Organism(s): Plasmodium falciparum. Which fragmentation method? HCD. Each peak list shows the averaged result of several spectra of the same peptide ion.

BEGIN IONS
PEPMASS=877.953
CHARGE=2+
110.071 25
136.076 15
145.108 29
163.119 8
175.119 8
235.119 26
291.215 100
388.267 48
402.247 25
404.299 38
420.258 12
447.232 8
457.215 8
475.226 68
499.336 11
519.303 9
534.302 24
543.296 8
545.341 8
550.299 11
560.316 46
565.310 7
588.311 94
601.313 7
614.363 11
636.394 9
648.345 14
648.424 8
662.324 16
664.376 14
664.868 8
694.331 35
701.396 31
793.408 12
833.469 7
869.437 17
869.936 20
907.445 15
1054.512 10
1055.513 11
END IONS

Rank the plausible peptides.
(itraq4)-ESNLLFNVC(cam)NEK(itraq4) (99%)

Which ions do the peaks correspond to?
whole tag 145.108; y1 291.215; y2-H2O 402.247; y2 420.258; a3 447.232; b3-H2O 457.215; b3 475.226; y3 534.302; a4 560.316; b4 588.311; y4 694.331; b5 701.396; y5 793.408; parent-NH3++ 869.437; parent-NH3++ iso1 869.936; y6 907.445; y7 1054.512; y7 iso1 1055.513

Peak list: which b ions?
b3, b4 and b5.

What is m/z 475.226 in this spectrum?
The peak at m/z 475.226 belongs to b3, i.e. the first 3 residues (ESN), charge 1+.

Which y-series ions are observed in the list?
y1, y2, y3, y4, y5, y6 and y7.